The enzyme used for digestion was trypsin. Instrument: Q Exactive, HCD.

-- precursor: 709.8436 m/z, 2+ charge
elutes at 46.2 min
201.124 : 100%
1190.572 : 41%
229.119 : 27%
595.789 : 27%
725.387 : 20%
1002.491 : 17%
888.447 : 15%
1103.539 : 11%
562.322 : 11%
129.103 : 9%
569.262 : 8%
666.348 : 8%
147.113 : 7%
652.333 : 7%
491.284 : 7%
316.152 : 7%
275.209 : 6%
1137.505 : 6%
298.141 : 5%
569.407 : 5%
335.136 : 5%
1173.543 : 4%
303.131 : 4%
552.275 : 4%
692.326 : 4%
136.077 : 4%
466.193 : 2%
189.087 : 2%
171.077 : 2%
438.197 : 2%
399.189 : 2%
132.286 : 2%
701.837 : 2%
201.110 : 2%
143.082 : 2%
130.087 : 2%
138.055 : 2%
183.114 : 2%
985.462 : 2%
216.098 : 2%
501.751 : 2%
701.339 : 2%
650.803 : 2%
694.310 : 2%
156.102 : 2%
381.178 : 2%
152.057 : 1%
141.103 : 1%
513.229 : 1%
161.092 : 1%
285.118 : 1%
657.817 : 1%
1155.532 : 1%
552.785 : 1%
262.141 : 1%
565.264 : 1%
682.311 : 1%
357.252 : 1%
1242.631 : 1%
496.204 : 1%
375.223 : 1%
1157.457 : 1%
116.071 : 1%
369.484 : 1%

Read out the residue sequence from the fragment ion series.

The precursor appears at m/z 709.8436 with charge 2+; its neutral mass is 1417.673 Da.

y series | from C-terminus | start H2O + H+ (19.018):
y1 147.113: +128.095 = K
y2 275.209: +128.096 = K
y4 491.284: +216.075 = a gap that could be D + T, or E + S
y5 562.322: +71.038 = A
y6 725.387: +163.065 = Y
y7 888.447: +163.060 = Y
y8 1002.491: +114.044 = N
y9 1103.539: +101.048 = T
y10 1190.572: +87.033 = S
From the last y ion to the whole peptide (MH+): 228.11 = a gap that could be D + L/I, or E + V, or M + P

Starting from a proton (1.007), the b series reads from the N-terminus:
b2 229.119: +228.112 = a gap that could be D + L/I, or E + V, or M + P
b3 316.152: +87.033 = S
b? 694.310: +378.158 = an unresolved gap

Putting the steps together: <gap 228.112>STNYYA<gap 216.075>KK. This is not a full sequence.

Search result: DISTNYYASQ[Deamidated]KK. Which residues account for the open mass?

DI weighs 228.111, for the gap of 228.112.
SQ[Deamidated] weighs 216.075, for the gap of 216.075.
Whole peptide: calculated 1417.673 Da, measured 1417.673.

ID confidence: secure, 98%
Fragment assignments:
| m/z | ion |
|---|---|
| 147.113 | y1+ +K |
| 275.209 | y2+ +K |
| 491.284 | y4+ +SQ[Deamidated] |
| 562.322 | y5+ +A |
| 725.387 | y6+ +Y |
| 888.447 | y7+ +Y |
| 1002.491 | y8+ +N |
| 501.751 | y8++ |
| 1103.539 | y9+ +T |
| 552.275 | y9++ |
| 1190.572 | y10+ +S |
| 595.789 | y10++ |
| 652.333 | y11++ +I |
| 229.119 | b2+ +DI |
| 316.152 | b3+ +S |
| 694.310 | b6+ +TNY |
| 129.103 | y1-H2O+ |
| 130.087 | y1-NH3+ |
| 985.462 | y8-NH3+ |
| 1173.543 | y10-NH3+ |
| 298.141 | b3-H2O+ |
| 399.189 | b4-H2O+ |
| 513.229 | b5-H2O+ |
| 201.124 | a2+ |
| 701.339 | parent-NH3++ |
| 161.092 | internal-ST-CO |
| 171.077 | internal-ST-H2O |
| 189.087 | internal-ST |
| 216.098 | internal-TN |
| 285.118 | internal-STN-H2O |
| 303.131 | internal-STN |
| 466.193 | internal-STNY |
| 136.077 | Y immonium |
| 701.837 | parent-NH3++ isotope |